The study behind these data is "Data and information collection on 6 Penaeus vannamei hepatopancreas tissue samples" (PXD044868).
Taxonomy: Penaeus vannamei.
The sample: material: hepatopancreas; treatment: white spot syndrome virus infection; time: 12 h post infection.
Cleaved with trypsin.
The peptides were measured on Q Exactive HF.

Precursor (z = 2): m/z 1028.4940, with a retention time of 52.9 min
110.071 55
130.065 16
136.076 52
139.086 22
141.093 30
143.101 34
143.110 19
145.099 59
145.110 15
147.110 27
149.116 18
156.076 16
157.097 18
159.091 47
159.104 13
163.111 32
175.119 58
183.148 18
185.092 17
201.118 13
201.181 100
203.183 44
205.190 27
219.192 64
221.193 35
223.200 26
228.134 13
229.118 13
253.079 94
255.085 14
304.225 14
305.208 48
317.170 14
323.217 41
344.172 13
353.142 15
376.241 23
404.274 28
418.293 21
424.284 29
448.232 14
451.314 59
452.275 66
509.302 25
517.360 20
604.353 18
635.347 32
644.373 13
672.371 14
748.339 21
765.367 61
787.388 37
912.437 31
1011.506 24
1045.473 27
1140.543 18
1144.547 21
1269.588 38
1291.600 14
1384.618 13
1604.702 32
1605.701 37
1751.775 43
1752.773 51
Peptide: [iTRAQ8plex]-FGYDEEVFPGYSWR, very high, 99%
PTMs: an iTRAQ 8-plex tag on the N-terminus
Precursor error: +2.6 ppm
Matched intensity: 36%
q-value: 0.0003
Protein: Laminin subunit alpha (C7M84_002668, A0A423TQC0)
Location: 706-719
Species: Penaeus vannamei
Measured neutral mass: 2054.973 Da
Stretches of unproven order: P9-Y11, S12-W13
Fragment annotation:
- 136.076: immonium Y
- 159.091: immonium W
- 175.119: y1
- 344.172: y2-NH3
- 424.284: a1
- 448.232: y3
- 452.275: b1
- 509.302: b2
- 644.373: a3
- 672.371: b3
- 748.339: y6-NH3
- 765.367: y6
- 787.388: b4
- 912.437: y7
- 1011.506: y8
- 1045.473: b6
- 1140.543: y9
- 1144.547: b7
- 1269.588: y10
- 1291.600: b8
- 1384.618: y11
- 1604.702: y13
- 1605.701: y13 13C